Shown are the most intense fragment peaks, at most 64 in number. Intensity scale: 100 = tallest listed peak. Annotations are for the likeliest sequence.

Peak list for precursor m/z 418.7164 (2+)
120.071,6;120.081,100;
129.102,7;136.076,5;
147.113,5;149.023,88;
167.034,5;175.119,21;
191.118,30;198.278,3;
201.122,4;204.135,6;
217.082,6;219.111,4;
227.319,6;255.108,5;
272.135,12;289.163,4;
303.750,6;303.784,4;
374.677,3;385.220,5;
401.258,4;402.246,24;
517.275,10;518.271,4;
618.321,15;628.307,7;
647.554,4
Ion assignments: y(1) 175.119, y(2) 289.163, y(3) 402.246, y(4) 517.275, y(5) 618.321, b(2) 219.111, y(2)-NH3 272.135, y(3)-NH3 385.220, a(2) 191.118, int TD 217.082, immonium F 120.081
Likeliest peptide: AFTDINR (0.99)
PTMs: none
Bond coverage: 5 of 6
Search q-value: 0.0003
Protein match: Neither inactivation nor afterpotential protein C (ninaC, P10676)
Protein's organism: Drosophila melanogaster

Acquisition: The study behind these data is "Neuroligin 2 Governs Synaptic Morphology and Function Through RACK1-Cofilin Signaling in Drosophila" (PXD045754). The material is from Drosophila melanogaster. Sample details: extract: affinity pull-down. The digesting enzyme was trypsin. Peptides were fragmented with HCD and the spectra were recorded on Q Exactive.